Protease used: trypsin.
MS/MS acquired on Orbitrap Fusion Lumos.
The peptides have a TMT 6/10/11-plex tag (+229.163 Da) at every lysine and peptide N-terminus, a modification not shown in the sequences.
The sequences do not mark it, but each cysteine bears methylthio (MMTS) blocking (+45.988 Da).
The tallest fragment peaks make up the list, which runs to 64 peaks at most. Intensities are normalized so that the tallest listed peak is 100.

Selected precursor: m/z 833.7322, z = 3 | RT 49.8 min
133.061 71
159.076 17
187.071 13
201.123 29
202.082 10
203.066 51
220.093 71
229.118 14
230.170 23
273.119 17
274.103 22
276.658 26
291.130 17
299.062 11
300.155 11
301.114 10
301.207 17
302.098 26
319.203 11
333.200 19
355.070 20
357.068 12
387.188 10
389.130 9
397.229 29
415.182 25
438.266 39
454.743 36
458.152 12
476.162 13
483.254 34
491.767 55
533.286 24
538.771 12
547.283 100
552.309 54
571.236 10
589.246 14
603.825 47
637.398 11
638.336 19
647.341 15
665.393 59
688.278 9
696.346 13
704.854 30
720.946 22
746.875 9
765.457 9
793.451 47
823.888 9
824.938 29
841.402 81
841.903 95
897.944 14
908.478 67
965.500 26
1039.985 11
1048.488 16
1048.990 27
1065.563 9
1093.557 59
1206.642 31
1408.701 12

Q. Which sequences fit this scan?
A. AHNLQDGQLSDTGDLGEDIASN
Estimated probability: 0.99
Other contenders: none

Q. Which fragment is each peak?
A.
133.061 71 y1
159.076 17 TG internal
187.071 13 GE internal
201.123 29 LS internal
202.082 10 y2-H2O
203.066 51 y2-NH3
220.093 71 y2
229.118 14 DL internal
230.170 23 intact tag
273.119 17 y3-H2O
274.103 22 y3-NH3
276.658 26 b3^2
291.130 17 y3
299.062 11 ?
300.155 11 LGE internal
301.114 10 QDG internal
301.207 17 b1
302.098 26 GED internal
319.203 11 ?
333.200 19 b4^2
355.070 20 ?
357.068 12 ?
387.188 10 y4-NH3
389.130 9 DTGD internal
397.229 29 b5^2
415.182 25 DLGE internal
438.266 39 b2
454.743 36 b6^2
458.152 12 ?
476.162 13 ?
483.254 34 b7^2
491.767 55 ?
533.286 24 ?
538.771 12 b8-NH3^2
547.283 100 b8^2
552.309 54 b3
571.236 10 ?
589.246 14 ?
603.825 47 b9^2
637.398 11 a4
638.336 19 b10-H2O^2
647.341 15 b10^2
665.393 59 b4
688.278 9 y7-NH3
696.346 13 b11-NH3^2
704.854 30 b11^2
720.946 22 ?
746.875 9 ?
765.457 9 a5
793.451 47 b5
823.888 9 ?
824.938 29 ?
841.402 81 b14^2
841.903 95 b14^2 isotope
897.944 14 b15^2
908.478 67 b6
965.500 26 b7
1039.985 11 b18-NH3^2
1048.488 16 b18^2
1048.990 27 b18^2 isotope
1065.563 9 a8
1093.557 59 b8
1206.642 31 b9
1408.701 12 b11

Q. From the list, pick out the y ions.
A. y1, y2 and y3.

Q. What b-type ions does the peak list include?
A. b1, b2, b3, b4, b5, b6, b7, b8, b9, b10, b11, b14, b15 and b18.